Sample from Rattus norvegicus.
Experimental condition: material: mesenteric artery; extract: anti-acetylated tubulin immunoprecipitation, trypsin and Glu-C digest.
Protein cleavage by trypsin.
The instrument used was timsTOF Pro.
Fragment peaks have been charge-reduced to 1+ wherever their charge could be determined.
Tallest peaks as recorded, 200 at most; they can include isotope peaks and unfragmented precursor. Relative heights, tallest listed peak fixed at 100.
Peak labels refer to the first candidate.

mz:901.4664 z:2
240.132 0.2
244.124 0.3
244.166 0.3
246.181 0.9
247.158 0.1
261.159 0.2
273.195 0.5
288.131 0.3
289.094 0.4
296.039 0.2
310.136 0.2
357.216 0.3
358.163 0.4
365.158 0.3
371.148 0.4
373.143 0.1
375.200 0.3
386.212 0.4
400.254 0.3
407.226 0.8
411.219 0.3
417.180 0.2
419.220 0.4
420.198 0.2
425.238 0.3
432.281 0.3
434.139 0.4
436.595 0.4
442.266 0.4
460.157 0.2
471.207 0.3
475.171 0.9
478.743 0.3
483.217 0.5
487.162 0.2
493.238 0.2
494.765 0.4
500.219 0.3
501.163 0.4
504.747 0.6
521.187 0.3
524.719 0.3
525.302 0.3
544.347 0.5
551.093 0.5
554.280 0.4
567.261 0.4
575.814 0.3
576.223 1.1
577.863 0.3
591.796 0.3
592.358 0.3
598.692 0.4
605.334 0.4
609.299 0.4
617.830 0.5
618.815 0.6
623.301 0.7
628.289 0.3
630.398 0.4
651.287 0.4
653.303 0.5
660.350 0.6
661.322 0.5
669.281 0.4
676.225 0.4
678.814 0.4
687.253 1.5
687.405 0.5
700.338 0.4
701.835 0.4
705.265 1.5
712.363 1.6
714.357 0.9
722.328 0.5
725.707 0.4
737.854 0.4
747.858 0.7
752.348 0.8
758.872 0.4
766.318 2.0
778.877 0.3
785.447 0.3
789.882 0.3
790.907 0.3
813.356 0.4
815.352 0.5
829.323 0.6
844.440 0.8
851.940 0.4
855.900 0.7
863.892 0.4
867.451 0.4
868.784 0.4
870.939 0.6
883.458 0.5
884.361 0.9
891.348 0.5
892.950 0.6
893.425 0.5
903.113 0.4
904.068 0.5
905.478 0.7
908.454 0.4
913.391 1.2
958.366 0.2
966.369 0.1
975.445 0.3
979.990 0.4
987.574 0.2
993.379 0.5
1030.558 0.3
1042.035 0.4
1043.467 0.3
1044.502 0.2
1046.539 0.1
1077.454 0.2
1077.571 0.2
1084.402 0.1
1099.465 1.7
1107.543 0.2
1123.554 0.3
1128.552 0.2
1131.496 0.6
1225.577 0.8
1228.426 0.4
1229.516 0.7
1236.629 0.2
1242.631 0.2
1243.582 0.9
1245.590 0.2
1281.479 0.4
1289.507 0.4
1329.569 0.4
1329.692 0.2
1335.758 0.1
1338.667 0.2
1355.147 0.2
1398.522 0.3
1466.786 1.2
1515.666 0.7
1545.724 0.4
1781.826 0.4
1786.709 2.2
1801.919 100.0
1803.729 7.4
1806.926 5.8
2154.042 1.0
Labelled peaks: 246.181 -> y2, 357.216 -> y3-H2O, 500.219 -> b4, 700.338 -> b6, 714.357 -> b13^2, 778.877 -> b14^2, 815.352 -> b7, 892.950 -> precursor-NH3^2, 987.574 -> y9, 1043.467 -> b9, 1225.577 -> b11-H2O, 1243.582 -> b11, 1338.667 -> b12-H2O, 1801.919 -> precursor
Match: DNNRSLDLDSIIAEVK, probability 60%